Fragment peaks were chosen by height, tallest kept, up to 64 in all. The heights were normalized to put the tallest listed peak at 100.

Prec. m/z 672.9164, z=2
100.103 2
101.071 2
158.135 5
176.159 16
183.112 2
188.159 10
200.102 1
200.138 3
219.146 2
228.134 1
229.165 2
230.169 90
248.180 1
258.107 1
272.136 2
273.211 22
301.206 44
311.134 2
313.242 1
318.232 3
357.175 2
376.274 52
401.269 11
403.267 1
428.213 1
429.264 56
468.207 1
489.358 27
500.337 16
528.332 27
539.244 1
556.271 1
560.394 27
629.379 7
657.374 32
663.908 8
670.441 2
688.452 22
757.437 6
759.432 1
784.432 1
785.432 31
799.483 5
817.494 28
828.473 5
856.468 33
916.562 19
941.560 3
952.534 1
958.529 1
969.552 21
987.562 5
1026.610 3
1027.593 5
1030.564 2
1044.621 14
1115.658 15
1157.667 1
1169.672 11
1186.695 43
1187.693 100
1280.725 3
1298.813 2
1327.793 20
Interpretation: [TMT6plex]-AQVEQALK[TMT6plex]
Probability: 0.99
Formula: C54[13C]8H107N13[15N]2O17
Theoretical neutral mass: 1343.8178 Da
Precursor error: +0.3 ppm
Measured neutral mass: 1343.818 Da
Order not shown by the fragments: none
Ion assignments: 376.27 [y1] | 489.36 [y2] | 560.39 [y3] | 688.45 [y4] | 817.49 [y5] | 916.56 [y6] | 1044.62 [y7] | 301.21 [b1] | 429.26 [b2] | 528.33 [b3] | 657.37 [b4] | 785.43 [b5] | 856.47 [b6] | 969.55 [b7] | 670.44 [y4-H2O] | 799.48 [y5-H2O] | 1026.61 [y7-H2O] | 1027.59 [y7-NH3] | 952.53 [b7-NH3] | 273.21 [a1] | 401.27 [a2] | 500.34 [a3] | 629.38 [a4] | 757.44 [a5] | 828.47 [a6] | 941.56 [a7] | 663.91 [p-H2O++] | 200.10 [int QA] | 200.14 [int QV-CO] | 228.13 [int QV] | 258.11 [int EQ] | 357.18 [int QVE] | 428.21 [int VEQA] | 101.07 [imm. Q] | 230.17 [tag ion]

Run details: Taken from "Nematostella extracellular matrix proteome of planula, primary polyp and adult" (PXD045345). In terms of species, the sample is from Nematostella vectensis. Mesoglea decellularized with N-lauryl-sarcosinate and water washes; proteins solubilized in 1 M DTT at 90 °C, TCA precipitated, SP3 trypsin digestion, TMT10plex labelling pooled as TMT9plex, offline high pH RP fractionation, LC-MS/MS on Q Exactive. Experimental condition: material: decellularized mesoglea (extracellular matrix). Enzyme used for proteolysis: trypsin. Note that the instrument was Q Exactive.